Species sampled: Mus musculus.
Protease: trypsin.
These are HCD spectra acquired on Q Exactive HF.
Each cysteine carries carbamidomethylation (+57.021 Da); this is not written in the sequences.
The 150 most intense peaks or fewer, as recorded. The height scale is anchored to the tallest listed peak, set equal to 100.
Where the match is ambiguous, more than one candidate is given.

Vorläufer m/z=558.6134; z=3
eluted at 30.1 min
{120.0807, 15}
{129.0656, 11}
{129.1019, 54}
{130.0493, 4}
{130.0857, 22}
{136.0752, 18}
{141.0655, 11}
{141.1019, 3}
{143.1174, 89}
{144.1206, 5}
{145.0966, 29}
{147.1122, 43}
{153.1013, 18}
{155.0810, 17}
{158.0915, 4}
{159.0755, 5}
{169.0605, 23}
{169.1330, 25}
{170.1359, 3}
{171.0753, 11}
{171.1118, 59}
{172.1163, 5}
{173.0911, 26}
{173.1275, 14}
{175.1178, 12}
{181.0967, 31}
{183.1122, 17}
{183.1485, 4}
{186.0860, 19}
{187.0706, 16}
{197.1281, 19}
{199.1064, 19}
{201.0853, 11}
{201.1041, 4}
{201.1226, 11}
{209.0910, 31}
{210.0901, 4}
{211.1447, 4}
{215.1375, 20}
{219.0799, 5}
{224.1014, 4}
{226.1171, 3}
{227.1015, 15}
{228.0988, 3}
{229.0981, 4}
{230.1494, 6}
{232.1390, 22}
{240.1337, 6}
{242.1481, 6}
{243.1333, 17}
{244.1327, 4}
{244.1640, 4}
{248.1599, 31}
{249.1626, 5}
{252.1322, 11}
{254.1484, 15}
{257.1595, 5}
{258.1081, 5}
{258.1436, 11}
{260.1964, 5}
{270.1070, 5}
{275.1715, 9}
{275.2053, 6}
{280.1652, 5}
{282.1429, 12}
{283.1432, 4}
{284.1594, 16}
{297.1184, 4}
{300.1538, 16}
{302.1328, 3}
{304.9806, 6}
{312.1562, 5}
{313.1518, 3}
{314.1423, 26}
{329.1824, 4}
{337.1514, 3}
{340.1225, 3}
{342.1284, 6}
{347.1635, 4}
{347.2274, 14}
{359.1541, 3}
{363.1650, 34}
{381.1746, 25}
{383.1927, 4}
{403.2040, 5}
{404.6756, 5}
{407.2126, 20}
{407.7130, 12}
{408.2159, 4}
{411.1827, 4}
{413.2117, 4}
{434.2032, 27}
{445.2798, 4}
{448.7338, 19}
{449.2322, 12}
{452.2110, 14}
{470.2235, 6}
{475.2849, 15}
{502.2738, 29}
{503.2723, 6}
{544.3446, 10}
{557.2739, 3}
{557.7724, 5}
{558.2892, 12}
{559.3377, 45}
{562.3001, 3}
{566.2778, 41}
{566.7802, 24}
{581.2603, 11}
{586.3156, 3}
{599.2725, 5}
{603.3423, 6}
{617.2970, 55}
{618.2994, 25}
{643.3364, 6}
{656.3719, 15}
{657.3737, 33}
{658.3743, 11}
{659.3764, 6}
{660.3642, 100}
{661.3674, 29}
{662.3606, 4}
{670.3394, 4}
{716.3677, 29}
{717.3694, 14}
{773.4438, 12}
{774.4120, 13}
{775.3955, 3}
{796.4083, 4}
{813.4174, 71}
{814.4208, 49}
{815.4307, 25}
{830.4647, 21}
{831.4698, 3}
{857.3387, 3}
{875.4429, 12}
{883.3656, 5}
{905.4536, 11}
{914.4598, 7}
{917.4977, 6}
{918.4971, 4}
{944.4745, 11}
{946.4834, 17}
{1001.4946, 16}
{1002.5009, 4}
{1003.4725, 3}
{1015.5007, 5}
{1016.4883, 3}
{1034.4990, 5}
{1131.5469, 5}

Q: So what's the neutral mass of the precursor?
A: Neutral mass = 3 × (m/z − 1.00728) = 1672.818 Da.

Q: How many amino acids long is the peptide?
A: 17 residues in total.

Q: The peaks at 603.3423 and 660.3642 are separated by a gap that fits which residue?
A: The difference is 57.0219, which corresponds to glycine (G), residue mass 57.0215.

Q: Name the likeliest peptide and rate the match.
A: EPATAEGTSGLGQQVTK - confident, 99%

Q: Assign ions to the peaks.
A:
147.1122,y1
248.1599,y2
347.2274,y3
475.2849,y4
603.3423,y5
660.3642,y6
773.4438,y7
830.4647,y8
917.4977,y9
227.1015,b2
470.2235,b5
129.1019,y1-18
130.0857,y1-17
230.1494,y2-18
586.3156,y5-17
643.3364,y6-17
209.0910,b2-18
381.1746,b4-18
452.2110,b5-18
581.2603,b6-18
883.3656,b10-18
199.1064,a2
240.1337,SGL-18 internal
258.1081,AEG internal
258.1436,SGL internal
302.1328,TAE internal
314.1423,GQQ internal
329.1824,QVT internal
359.1541,TAEG internal
413.2117,GQQV internal
249.1626,y2 isotope
661.3674,y6 isotope
831.4698,y8 isotope
918.4971,y9 isotope

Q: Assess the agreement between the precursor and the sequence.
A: Since the calculated m/z is 558.6162, the error works out to -5.0 ppm.

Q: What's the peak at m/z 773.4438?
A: m/z 773.4438 is assigned as y7, that is, the last 7 residues (LGQQVTK), charge 1+.

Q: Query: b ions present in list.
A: b2 and b5.

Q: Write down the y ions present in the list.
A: y1, y2, y3, y4, y5, y6, y7, y8 and y9.